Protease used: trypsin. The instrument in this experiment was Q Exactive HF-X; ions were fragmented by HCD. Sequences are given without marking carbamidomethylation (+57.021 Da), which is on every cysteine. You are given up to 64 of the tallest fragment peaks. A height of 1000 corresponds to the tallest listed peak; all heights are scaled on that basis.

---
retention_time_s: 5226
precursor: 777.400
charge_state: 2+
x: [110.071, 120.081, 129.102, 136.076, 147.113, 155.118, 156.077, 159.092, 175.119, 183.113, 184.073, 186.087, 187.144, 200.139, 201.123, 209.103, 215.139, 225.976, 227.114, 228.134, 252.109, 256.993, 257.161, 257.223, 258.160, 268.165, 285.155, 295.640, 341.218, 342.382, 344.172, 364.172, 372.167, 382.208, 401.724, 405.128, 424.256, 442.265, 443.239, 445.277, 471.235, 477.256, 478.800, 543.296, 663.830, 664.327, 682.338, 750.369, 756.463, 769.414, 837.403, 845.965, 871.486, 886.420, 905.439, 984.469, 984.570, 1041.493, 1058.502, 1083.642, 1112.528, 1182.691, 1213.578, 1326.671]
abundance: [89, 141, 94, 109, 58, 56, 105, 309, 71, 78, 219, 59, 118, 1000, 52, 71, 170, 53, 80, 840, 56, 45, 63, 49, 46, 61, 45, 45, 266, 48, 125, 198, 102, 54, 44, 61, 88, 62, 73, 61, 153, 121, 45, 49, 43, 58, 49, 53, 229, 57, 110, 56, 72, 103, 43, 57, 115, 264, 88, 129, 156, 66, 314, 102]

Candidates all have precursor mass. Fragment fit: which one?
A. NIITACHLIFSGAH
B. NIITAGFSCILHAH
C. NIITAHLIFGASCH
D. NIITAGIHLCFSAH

Which one? B, NIITAGFSCILHAH. How many b and y ions does each candidate match? 10 for A, 15 for B, 9 for C and 11 for D.

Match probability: 99%
What each peak is:
  110.071 Imm-H
  120.081 Imm-F
  156.077 y1
  187.144 int IT-CO
  200.139 a2
  209.103 y2-H2O
  215.139 int IT
  227.114 y2
  228.134 b2
  341.218 b3
  364.172 y3
  424.256 b4-H2O
  442.265 b4
  477.256 y4
  663.830 y12++
  664.327 y12++ isotope
  750.369 y6
  837.403 y7
  984.469 y8
  1041.493 y9
  1112.528 y10
  1213.578 y11
  1326.671 y12